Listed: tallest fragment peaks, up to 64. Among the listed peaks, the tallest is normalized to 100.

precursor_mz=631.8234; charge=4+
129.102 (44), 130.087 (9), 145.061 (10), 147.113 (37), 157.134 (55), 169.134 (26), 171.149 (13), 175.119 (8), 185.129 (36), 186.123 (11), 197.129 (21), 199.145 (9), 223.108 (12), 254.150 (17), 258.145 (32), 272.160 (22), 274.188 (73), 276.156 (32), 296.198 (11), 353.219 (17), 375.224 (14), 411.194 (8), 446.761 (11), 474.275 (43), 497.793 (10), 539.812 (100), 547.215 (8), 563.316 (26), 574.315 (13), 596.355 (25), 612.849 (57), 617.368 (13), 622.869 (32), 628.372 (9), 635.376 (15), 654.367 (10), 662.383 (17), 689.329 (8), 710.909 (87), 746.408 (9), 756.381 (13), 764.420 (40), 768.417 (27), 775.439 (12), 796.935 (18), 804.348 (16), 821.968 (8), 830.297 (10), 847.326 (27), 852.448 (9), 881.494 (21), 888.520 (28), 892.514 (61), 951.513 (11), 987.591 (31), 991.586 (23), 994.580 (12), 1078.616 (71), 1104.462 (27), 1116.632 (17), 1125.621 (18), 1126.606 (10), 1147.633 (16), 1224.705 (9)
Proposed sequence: SGIGKMDDQGDPVVMLLNHKDVR
Certainty: 99%
PTMs: none | Precursor error: +2.8 ppm | Intensity explained: 36% | Backbone bonds with an ion: 15 of 22 | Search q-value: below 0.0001 | Protein: Linalool 8-monooxygenase (Celly_2485, F0RI21) | Position in protein: 17-39 | Taxon: Cellulophaga lytica | Measured neutral mass: 2523.264 Da | Residues the ladder does not order: S1-G2, G4-D7, G10-D11, H19-D21
Interpreted peaks: 710.909 is y12^2 | 274.188 is y2 | 612.849 is y10^2 | 474.275 is y12^3 | 258.145 is b3 | 768.417 is y6 | 1104.462 is b11 | 563.316 is y9^2 | 881.494 is y7 | 1125.621 is y9 | 796.935 is y14^2 | 662.383 is y11^2 | 574.315 is y15^3 | 756.381 is y20^3 | 994.580 is y8 | 296.198 is internal PVV | 497.793 is y8^2 | 145.061 is b2 | 654.367 is y5 | 852.448 is y15-NH3^2 | 175.119 is y1 | 689.329 is b7
Probable co-eluting peptide: ALSVKEFLVEK (2+), giving 147.113 is y1 | 185.129 is b2 | 272.160 is b3 | 276.156 is y2 | 375.224 is y3 | 628.372 is b6 | 635.376 is y5 | 764.420 is y6 | 775.439 is b7 | 888.520 is b8 | 892.514 is y7 | 987.591 is b9 | 991.586 is y8 | 1078.616 is y9 | 1116.632 is b10

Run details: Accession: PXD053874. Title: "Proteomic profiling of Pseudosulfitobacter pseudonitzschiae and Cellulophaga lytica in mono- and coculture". Organisms in this study: Cellulophaga lytica and Pseudosulfitobacter pseudonitzschiae. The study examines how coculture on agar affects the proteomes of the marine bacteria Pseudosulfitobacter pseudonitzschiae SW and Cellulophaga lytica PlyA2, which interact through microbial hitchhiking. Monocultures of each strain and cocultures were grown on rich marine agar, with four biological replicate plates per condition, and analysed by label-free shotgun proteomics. Experimental condition: material: cells from agar colonies; medium: RMAR agar (1.2% agar). Enzymatic digestion was performed using trypsin. Mass spectrometer Orbitrap Exploris 480, fragmentation HCD.